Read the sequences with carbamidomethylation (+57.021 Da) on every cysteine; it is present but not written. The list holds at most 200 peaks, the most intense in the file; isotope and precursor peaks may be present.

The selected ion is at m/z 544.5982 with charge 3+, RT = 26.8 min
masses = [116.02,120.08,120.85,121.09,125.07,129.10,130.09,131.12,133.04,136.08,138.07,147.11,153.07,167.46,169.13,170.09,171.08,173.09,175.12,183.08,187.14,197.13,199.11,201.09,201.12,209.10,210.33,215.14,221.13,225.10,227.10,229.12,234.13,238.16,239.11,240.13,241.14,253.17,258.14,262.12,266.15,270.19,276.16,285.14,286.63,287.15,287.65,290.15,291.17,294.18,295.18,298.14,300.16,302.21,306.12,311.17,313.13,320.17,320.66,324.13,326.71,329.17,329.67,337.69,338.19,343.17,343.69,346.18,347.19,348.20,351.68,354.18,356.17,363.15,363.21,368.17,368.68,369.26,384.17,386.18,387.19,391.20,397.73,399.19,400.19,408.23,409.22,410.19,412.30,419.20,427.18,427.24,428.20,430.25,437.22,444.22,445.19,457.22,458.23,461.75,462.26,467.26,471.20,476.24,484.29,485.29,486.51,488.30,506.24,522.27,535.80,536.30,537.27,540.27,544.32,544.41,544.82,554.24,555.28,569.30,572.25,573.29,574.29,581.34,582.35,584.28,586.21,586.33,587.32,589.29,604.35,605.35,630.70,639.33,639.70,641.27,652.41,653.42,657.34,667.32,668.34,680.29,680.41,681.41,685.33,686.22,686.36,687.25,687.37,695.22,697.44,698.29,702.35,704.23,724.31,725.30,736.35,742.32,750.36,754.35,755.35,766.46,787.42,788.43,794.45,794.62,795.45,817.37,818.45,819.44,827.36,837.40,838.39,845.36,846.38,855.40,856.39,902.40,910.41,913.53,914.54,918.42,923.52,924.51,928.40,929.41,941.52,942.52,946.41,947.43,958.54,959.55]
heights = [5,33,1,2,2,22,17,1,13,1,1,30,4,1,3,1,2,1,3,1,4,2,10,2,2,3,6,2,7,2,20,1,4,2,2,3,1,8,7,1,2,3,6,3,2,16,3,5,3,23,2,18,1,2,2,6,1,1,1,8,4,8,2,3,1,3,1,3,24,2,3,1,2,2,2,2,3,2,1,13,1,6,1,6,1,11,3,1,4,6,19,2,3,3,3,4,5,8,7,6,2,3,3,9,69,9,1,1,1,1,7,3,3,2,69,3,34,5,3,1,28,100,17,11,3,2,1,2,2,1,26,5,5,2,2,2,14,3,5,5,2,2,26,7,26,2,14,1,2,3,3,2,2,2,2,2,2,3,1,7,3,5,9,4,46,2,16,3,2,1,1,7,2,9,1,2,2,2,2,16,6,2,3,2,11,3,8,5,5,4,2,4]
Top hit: TFHADLCTLPEAEK (near certain)
Elemental formula: C71H110N18O24S
Precursor neutral mass: 1630.773 Da
Order not fixed by the main ion series: T1-H3
Assignments: 573.29 (y5), 120.08 (imm(F)), 147.11 (y1), 572.25 (b5), 685.33 (b6), 347.19 (y3), 129.10 (y1-H2O), 427.18 (int PEAE), 298.14 (int PEA), 574.29 (y5 isotope), 130.09 (y1-NH3), 287.15 (y5²⁺), 133.04 (imm(C(cam))), 386.18 (b3), 928.40 (b8-H2O), 787.42 (y7), 476.24 (y4), 845.36 (b7), 324.13 (int HAD), 457.22 (b4), 221.13 (a2), 458.23 (y4-H2O), 258.14 (y2-H2O), 276.16 (y2), 946.41 (b8), 667.32 (b6-H2O), 554.24 (b5-H2O), 657.34 (a6), 788.43 (y7 isotope), 343.17 (b6²⁺), 555.28 (y5-H2O), 287.65 (y5²⁺ isotope), 437.22 (int HADL), 929.41 (b8-H2O isotope), 471.20 (int FHAD), 817.37 (a7), 286.63 (b5²⁺), 918.42 (a8), 368.17 (b3-H2O), 348.20 (y3 isotope), 356.17 (int FHA), 121.09 (imm(F) isotope), 827.36 (b7-H2O), 522.27 (y9-NH3²⁺), 300.16 (int ADL), 343.69 (y6²⁺)

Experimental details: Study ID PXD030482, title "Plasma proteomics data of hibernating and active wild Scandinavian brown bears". Species sampled: Ursus arctos arctos. Conditions of this sample: material: blood plasma (EDTA); extract: 50K MWCO filter permeate. Protease used: trypsin. Setup: Q Exactive HF, HCD.